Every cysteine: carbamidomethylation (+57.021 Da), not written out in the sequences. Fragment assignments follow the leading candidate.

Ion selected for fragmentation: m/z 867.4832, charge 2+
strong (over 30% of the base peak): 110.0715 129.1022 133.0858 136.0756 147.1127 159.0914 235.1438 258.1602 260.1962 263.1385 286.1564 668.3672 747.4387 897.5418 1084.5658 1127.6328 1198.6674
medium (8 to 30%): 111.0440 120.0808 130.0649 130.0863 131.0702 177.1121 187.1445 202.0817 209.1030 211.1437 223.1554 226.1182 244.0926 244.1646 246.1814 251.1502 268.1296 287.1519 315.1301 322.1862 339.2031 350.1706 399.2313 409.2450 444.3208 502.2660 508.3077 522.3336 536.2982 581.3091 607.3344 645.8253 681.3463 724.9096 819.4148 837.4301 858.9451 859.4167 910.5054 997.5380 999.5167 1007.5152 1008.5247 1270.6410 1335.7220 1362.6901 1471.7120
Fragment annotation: [(147.1127, "y_1"), (260.1962, "y_2"), (444.3208, "y_4"), (897.5418, "y_8"), (1127.6328, "y_10"), (1198.6674, "y_11"), (1335.7220, "y_12"), (668.3672, "y_12(2+)"), (724.9096, "y_13(2+)"), (286.1564, "b_2"), (536.2982, "b_4"), (607.3344, "b_5"), (837.4301, "b_7"), (581.3091, "b_10(2+)"), (645.8253, "b_11(2+)"), (681.3463, "b_12(2+)"), (129.1022, "y_1-H2O"), (130.0863, "y_1-NH3"), (819.4148, "b_7-H2O"), (258.1602, "a_2"), (315.1301, "internal-NEA"), (322.1862, "internal-LHA"), (110.0715, "H immonium"), (159.0914, "W immonium")]
What it could be:
1) WVLHATEPINEAIIK - 0.99
Modified residues: none; Theoretical neutral mass: 1732.9512 Da; Precursor error: +0.4 ppm; Backbone bonds with an ion: 10 of 14; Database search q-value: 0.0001
Probably mixed in: VYSNWSSYPQLYVK [z=2] - y_2 246.1814, b_2 263.1385, b_3 350.1706, y_3 409.2450, y_6 747.4387, y_7 910.5054, y_8 997.5380, y_9 1084.5658, y_10 1270.6410

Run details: Sample: Arabidopsis thaliana. Recorded for this sample: material: anthers; time: flower stage 12-15; genotype: QQS overexpression (35S:QQS-Flag); extract: anti-FLAG immunoprecipitation. Proteolytic enzyme: trypsin. For these measurements the instrument was LTQ and fragmentation was done by HCD.